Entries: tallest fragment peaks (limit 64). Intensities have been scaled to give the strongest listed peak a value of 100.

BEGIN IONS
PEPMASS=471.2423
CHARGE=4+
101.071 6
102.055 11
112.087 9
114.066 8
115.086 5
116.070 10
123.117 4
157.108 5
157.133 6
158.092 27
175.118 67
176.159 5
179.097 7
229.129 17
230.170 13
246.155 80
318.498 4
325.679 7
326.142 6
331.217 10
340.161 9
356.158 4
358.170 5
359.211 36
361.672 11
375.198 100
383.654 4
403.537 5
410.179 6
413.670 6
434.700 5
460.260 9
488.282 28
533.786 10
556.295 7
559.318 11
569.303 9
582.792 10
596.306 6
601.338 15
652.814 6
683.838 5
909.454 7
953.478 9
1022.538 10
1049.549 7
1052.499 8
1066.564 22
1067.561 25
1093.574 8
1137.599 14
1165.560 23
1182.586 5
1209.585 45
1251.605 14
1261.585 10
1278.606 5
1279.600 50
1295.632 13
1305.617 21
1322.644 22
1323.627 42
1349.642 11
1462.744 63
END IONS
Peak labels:
| m/z | ion |
|---|---|
| 101.071 | imm Q |
| 102.055 | imm E |
| 112.087 | imm R-NH3 |
| 157.108 | y1-H2O |
| 158.092 | y1-NH3 |
| 175.118 | y1 |
| 179.097 | y3-H2O++ |
| 229.129 | y2-NH3 |
| 230.170 | cleaved tag |
| 246.155 | y2 |
| 331.217 | a1 |
| 358.170 | y3-NH3 |
| 359.211 | b1 |
| 375.198 | y3 |
| 413.670 | y7++ |
| 460.260 | a2 |
| 488.282 | y4 |
| 559.318 | y5 |
| 601.338 | b3 |
| 1052.499 | y9 |
| 1209.585 | b8 |
| 1295.632 | a9 |
| 1305.617 | b9-H2O |
| 1323.627 | b9 |
Leading candidate: [TMT6plex]-EELTQLIDNALEAR, carrying a calcium ion in place of two protons (+37.947 Da) at an undetermined site (prob. 90%)
Protein: Dihydroorotate dehydrogenase (quinone), mitochondrial (NEMVEDRAFT_v1g171857, A7SLG1)
Location: 226-239
Organism: Nematostella vectensis
Precursor neutral mass: 1880.940 Da

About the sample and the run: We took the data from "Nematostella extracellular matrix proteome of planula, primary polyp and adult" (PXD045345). The origin of the sample is Nematostella vectensis. Recorded for this sample: material: decellularized mesoglea (extracellular matrix). Enzyme: trypsin. These spectra were measured on Q Exactive.